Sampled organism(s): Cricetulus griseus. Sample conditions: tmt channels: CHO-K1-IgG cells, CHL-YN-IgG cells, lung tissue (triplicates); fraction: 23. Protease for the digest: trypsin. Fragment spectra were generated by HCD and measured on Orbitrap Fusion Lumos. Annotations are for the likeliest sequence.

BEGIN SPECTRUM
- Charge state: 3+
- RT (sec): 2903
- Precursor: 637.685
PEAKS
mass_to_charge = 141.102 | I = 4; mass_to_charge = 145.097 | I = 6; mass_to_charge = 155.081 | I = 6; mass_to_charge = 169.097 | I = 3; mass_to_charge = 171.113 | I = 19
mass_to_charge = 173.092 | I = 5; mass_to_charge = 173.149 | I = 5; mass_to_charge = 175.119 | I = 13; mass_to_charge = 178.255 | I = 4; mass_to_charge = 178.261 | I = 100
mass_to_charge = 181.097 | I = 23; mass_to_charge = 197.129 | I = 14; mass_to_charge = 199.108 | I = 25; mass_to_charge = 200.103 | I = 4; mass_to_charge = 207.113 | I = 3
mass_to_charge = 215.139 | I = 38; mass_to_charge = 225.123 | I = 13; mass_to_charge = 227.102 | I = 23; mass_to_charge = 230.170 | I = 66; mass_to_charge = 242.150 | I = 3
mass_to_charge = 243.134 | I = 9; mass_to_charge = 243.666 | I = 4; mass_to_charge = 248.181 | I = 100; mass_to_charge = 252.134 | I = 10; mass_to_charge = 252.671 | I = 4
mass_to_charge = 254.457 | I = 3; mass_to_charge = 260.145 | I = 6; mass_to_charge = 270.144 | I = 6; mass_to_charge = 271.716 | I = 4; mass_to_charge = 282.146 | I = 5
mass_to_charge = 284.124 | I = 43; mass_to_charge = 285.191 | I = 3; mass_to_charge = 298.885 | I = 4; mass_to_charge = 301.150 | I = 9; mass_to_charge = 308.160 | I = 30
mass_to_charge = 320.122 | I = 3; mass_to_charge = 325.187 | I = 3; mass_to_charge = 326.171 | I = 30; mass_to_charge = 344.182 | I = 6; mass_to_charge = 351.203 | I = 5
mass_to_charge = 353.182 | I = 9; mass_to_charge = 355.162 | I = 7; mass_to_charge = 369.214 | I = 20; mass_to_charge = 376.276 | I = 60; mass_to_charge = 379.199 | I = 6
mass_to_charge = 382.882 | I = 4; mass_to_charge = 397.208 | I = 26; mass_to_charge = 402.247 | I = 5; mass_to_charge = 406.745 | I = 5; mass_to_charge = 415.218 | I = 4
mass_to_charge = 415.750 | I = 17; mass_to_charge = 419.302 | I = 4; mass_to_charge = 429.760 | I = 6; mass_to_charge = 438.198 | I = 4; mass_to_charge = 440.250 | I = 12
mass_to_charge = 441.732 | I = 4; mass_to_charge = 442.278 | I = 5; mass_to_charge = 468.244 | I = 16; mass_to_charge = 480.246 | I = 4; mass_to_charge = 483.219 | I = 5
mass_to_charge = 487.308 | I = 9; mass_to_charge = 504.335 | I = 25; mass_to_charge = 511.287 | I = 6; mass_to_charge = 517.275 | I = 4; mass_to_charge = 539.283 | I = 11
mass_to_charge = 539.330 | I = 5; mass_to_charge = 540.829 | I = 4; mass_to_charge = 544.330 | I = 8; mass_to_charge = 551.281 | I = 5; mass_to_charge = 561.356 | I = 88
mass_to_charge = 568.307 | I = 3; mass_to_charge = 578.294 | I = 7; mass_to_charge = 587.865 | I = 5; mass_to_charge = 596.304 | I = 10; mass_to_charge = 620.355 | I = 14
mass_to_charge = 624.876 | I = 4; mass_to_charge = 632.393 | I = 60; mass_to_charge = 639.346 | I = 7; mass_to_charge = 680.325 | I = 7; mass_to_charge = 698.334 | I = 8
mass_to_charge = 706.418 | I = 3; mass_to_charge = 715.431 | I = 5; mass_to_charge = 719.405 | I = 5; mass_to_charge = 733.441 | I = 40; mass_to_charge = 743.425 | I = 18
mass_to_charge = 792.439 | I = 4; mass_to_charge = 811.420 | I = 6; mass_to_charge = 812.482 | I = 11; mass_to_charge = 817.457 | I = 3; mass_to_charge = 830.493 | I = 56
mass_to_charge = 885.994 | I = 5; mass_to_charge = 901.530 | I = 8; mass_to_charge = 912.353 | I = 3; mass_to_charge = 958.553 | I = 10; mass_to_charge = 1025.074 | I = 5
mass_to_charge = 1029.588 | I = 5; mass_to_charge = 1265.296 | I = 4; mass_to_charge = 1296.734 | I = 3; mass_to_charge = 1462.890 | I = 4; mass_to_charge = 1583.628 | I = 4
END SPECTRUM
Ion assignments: 376.276 is y1; 504.335 is y2; 252.671 is y2++; 561.356 is y3; 632.393 is y4; 733.441 is y5; 830.493 is y6; 415.750 is y6++; 901.530 is y7; 958.553 is y8; 1029.588 is y9; 243.134 is b2; 344.182 is b3; 415.218 is b4; 698.334 is b7; 811.420 is b8; 487.308 is y2-NH3; 544.330 is y3-NH3; 715.431 is y5-H2O; 812.482 is y6-H2O; 406.745 is y6-H2O++; 225.123 is b2-H2O; 326.171 is b3-H2O; 397.208 is b4-H2O; 680.325 is b7-H2O; 215.139 is a2; 141.102 is internal-AP-CO; 145.097 is internal-TA-CO; 155.081 is internal-TA-H2O; 169.097 is internal-AP; 171.113 is internal-GL; 173.092 is internal-TA; 181.097 is internal-PT-H2O; 199.108 is internal-PT; 200.103 is internal-AAG; 227.102 is internal-PE; 242.150 is internal-GLA; 252.134 is internal-TAP-H2O; 270.144 is internal-TAP; 284.124 is internal-PEG; 355.162 is internal-APEG; 468.244 is internal-PEGLA; 539.283 is internal-PEGLAA; 230.170 is cleaved tag
Suggested sequence: ELTAPEGLAAGAPTAGQK(tmt)
Confidence: 99%
PTMs: a TMT 6/10/11-plex tag on K18; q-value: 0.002